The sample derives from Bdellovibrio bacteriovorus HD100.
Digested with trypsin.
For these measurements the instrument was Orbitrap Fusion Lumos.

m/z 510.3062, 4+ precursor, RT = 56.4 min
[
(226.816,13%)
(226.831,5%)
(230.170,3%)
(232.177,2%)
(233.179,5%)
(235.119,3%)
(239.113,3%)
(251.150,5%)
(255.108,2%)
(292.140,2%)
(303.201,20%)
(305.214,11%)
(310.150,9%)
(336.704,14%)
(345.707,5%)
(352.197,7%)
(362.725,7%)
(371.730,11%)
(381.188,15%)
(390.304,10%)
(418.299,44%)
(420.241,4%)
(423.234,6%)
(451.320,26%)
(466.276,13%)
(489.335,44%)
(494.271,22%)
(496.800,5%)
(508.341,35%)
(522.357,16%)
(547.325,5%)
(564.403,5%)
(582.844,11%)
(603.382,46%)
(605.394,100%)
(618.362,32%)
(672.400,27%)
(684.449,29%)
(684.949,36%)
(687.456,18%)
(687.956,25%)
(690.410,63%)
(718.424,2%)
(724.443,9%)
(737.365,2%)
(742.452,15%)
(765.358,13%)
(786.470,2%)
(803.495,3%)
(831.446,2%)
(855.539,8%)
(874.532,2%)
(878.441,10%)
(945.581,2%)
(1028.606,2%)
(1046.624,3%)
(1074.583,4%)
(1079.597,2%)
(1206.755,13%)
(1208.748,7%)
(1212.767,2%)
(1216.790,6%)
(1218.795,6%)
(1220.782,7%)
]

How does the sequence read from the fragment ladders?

Precursor m/z 510.3062, charge 4+, neutral mass 2037.196 Da.

y ladder from the C-terminus, baseline water + proton = 19.018:
y1 451.320: +432.302 = K(+304.21)
y2 508.341: +57.021 = G
y3 605.394: +97.053 = P
y4 742.452: +137.058 = H
y5 855.539: +113.087 = L/I
Going from the last y ion to the whole peptide (MH+): 1182.66 = a stretch that the mass alone does not identify

In the b series, reading runs from the N-terminus and begins at a proton (1.007):
b1 418.299: +417.292 = L/I with the terminal +304.21
b2 489.335: +71.036 = A
b3 603.382: +114.047 = N
b4 690.410: +87.028 = S
b5 803.495: +113.085 = L/I
b6 874.532: +71.037 = A
b8 1046.624: +172.092 = possibly A + T

The complement of y 855.539 lies 137.05 from b 1046.624: H

Putting the steps together: (tmtpro)-LANSLA[172.092 Da]HLHPGK(tmtpro). This is not a full sequence. Each L may be isoleucine.

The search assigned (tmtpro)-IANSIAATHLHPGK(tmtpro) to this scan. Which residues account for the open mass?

172.092 Da is AT, whose residues add up to 172.085.
Whole peptide: calculated 2037.198 Da, measured 2037.196.

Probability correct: 99%
Explained peaks:
- 235.119: internal HP
- 239.113: internal TH
- 251.150: internal HL
- 292.140: internal HPG
- 303.201: y3++
- 305.214: intact tag
- 310.150: internal ATH
- 352.197: internal THL
- 371.730: y4++
- 381.188: internal AATH
- 390.304: a1
- 418.299: b1
- 423.234: internal ATHL
- 451.320: y1
- 489.335: b2
- 496.800: y6++
- 508.341: y2
- 547.325: y7++
- 582.844: y8++
- 603.382: b3
- 605.394: y3
- 618.362: y9++
- 672.400: b4-H2O
- 690.410: b4
- 718.424: y11++
- 724.443: y4-H2O
- 742.452: y4
- 786.470: b5-NH3
- 803.495: b5
- 855.539: y5
- 874.532: b6
- 1028.606: b8-H2O
- 1046.624: b8